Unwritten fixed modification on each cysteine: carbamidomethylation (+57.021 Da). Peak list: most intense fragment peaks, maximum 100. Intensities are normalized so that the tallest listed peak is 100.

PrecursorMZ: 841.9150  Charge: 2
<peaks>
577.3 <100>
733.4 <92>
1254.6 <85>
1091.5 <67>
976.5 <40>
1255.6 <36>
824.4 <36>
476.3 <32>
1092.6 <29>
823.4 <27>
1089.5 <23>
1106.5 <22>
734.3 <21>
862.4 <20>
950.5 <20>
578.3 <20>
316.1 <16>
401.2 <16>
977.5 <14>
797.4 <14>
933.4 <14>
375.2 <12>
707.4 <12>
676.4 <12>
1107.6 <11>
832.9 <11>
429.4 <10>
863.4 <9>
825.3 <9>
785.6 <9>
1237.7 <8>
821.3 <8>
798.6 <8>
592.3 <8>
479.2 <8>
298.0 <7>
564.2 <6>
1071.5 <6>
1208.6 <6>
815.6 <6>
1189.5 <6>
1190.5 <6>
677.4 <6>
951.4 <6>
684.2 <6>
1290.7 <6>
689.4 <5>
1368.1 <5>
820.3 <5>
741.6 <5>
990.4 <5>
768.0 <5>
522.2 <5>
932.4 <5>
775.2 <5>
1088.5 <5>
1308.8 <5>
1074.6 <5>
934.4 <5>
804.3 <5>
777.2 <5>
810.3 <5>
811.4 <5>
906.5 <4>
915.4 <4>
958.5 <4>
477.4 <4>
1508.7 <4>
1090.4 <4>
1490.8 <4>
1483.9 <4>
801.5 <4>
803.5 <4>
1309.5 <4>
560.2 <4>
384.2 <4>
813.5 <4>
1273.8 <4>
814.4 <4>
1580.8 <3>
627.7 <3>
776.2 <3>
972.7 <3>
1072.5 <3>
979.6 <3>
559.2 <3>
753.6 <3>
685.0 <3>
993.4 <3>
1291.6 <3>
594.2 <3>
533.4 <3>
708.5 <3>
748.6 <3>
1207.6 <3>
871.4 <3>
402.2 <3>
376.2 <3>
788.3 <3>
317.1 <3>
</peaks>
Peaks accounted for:
y3	375.2
y4	476.3
y5	577.3
y6	676.4
y7	733.4
y8	862.4
y9	976.5
y10	1091.5
y11	1254.6
y14^2+	785.6
b3	316.1
b4	429.4
b5	592.3
b6	707.4
b7	821.3
b8	950.5
b10	1106.5
b11	1207.6
b14	1508.7
y5-17	560.2
y9-18	958.5
y10-17	1074.6
b6-18	689.4
b7-17	804.3
b8-18	932.4
b8-17	933.4
b9-17	990.4
b10-18	1088.5
b10-17	1089.5
b11-18	1189.5
b14-18	1490.8
a4	401.2
a5	564.2
precursor-18^2+	832.9
y3 isotope	376.2
y4 isotope	477.4
y5 isotope	578.3
y6 isotope	677.4
b6 isotope	708.5
y7 isotope	734.3
y8 isotope	863.4
b8-17 isotope	934.4
b8 isotope	951.4
y9 isotope	977.5
b10-17 isotope	1090.4
y10 isotope	1092.6
b10 isotope	1107.6
y11 isotope	1255.6
Proposed sequence: ISDIYDNEGVTTSLR (secure, 99%)
Molecular formula: C71H115N19O28
Calculated mass: 1681.8159 Da
Precursor mass error: -0.3 ppm
Intensity explained: 74%
Bonds covered: 12 of 14
Protein: Phosphopentomutase (deoB, A0A7W0BYD9)
Protein positions: 242-256
Protein's organism: Thermaerobacillus caldiproteolyticus
Measured neutral mass: 1681.815 Da

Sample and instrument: Sample: Thermaerobacillus caldiproteolyticus. Secreted proteases of a thermophilic deep-sea hydrothermal vent bacterium were surveyed to understand its role in organic nitrogen degradation. The strain was grown in casein medium and the culture supernatant proteome was analysed in a single run. Sample details: strain: 1A02591; material: culture supernatant (secretome); medium: casein medium (0.3% casein, 0.2% yeast extract, artificial seawater, pH 7.5); time: 12 h growth at 55°C; extract: TCA/acetone precipitated proteins, trypsin digest; genome: JAEILW000000000. The enzyme used for digestion was trypsin. Which instrument and fragmentation? LTQ Orbitrap Elite and CID. Fragment masses are of low resolution, good to about 0.5 m/z.